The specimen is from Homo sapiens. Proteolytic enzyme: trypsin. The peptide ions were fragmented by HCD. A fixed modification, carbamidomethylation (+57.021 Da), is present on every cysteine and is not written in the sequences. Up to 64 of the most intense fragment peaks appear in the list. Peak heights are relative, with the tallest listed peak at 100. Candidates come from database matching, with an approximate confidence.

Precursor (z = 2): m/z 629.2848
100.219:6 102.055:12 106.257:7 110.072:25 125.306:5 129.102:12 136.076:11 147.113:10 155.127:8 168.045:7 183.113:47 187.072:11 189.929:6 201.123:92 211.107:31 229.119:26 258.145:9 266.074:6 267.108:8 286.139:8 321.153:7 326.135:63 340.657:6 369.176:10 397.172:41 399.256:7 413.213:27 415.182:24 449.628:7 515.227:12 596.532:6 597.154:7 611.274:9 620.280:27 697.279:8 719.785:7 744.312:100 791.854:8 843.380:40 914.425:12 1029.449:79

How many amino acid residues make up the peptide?
Length: 11 residues.

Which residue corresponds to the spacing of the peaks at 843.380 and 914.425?
Peak-to-peak difference 71.045; matches alanine (A), residue mass 71.037.

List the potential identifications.
EVN[Deamidated]AVDSEHEK
Estimated probability: 99%

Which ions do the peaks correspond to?
ion	m/z
a1	102.055
immonium H	110.072
y1-H2O	129.102
y1	147.113
internal-N[Deamidated]A	187.072
a2	201.123
b2-H2O	211.107
b2	229.119
y2-H2O	258.145
internal-EH	267.108
internal-VN[Deamidated]A	286.139
b3-H2O	326.135
b4-H2O	397.172
y3	413.213
b4	415.182
y9++	515.227
parent-H2O++	620.280
y6	744.312
y7	843.380
y8	914.425
y9	1029.449

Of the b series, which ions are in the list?
b2 and b4.

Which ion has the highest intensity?
Peak m/z 744.312 -> y6: the last 6 residues (DSEHEK), charge 1+.